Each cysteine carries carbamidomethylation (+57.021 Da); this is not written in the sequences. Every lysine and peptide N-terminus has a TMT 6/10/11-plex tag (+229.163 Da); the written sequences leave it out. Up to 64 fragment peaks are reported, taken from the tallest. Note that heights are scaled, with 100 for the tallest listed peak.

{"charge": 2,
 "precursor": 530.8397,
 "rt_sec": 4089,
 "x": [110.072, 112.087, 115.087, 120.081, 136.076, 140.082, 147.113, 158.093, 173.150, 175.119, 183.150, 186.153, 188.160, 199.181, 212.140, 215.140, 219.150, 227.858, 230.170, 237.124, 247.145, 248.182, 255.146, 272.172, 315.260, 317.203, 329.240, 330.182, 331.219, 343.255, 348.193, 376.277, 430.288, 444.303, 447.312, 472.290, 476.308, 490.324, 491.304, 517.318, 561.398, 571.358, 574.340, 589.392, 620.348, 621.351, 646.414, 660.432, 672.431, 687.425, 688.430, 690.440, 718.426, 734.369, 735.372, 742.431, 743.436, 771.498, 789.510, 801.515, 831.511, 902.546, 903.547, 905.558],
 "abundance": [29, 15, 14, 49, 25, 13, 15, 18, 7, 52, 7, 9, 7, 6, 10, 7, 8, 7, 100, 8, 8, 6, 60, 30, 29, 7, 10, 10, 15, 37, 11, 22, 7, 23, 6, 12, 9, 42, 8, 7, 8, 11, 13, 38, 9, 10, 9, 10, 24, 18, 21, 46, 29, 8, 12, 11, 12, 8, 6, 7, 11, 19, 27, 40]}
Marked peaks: 175.119 -> y1 | 272.172 -> y2 | 472.290 -> y4 | 571.358 -> y5 | 718.426 -> y6 | 343.255 -> b1 | 490.324 -> b2 | 589.392 -> b3 | 690.440 -> b4 | 789.510 -> b5 | 158.093 -> y1-NH3 | 255.146 -> y2-NH3 | 672.431 -> b4-H2O | 771.498 -> b5-H2O | 315.260 -> a1 | 561.398 -> a3 | 219.150 -> int. FV-CO | 247.145 -> int. FV | 330.182 -> int. FVT-H2O | 348.193 -> int. FVT | 112.087 -> Imm-R-NH3 | 120.081 -> Imm-F | 230.170 -> whole tag
Candidate: LFVTVPR 0.50 or IFVTVPR 0.50
Observed mass: 1059.665 Da

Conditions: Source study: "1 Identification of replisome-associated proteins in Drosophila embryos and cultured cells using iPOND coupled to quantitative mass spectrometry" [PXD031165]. Organism: Drosophila melanogaster. Sample conditions: extract: iPOND streptavidin pull-down of EdU-labelled nascent chromatin; multiplexed conditions: EdU pulse and thymidine chase replicates. The digest was prepared with trypsin. The method of fragmentation was HCD.